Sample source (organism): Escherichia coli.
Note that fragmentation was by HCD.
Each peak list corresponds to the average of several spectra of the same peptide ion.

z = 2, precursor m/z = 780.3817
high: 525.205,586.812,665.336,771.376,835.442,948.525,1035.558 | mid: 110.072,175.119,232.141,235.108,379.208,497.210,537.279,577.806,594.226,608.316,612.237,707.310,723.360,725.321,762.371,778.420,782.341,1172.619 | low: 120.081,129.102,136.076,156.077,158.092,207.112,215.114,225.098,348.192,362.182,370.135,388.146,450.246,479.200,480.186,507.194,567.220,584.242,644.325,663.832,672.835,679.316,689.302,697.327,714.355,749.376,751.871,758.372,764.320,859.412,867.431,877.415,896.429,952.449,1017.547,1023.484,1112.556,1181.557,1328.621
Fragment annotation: 175.119 [y1 +R], 232.141 [y2 +G], 379.208 [y3 +F], 450.246 [y4 +A], 537.279 [y5 +S], 608.316 [y6 +A], 665.336 [y7 +G], 778.420 [y8 +L], 835.442 [y9 +G], 948.525 [y10 +L], 1035.558 [y11 +S], 1172.619 [y12 +H], 586.812 [y12++], 644.325 [y13++ +D], 672.835 [y14++ +G], 723.360 [y15++ +T], 751.871 [y16++ +G], 388.146 [b5], 525.205 [b6 +H], 612.237 [b7 +S], 725.321 [b8 +L], 782.341 [b9 +G], 952.449 [b11 +LG], 1023.484 [b12 +A], 1181.557 [b14 +SA], 1328.621 [b15 +F], 158.092 [y1-NH3], 215.114 [y2-NH3], 362.182 [y3-NH3], 1017.547 [y11-H2O], 577.806 [y12-H2O++], 663.832 [y14-H2O++], 714.355 [y15-H2O++], 370.135 [b5-H2O], 507.194 [b6-H2O], 594.226 [b7-H2O], 707.310 [b8-H2O], 877.415 [b10-H2O], 497.210 [a6], 584.242 [a7], 697.327 [a8], 771.376 [precursor-H2O++], 225.098 [int HS], 110.072 [immonium H], 120.081 [immonium F]
Shortlist:
  GGTGDHSLGLGASAFGR, probability 99%
Modified residues: none | Theoretical neutral mass: 1558.7488 Da | Matched intensity: 88% | Order taken from the database: none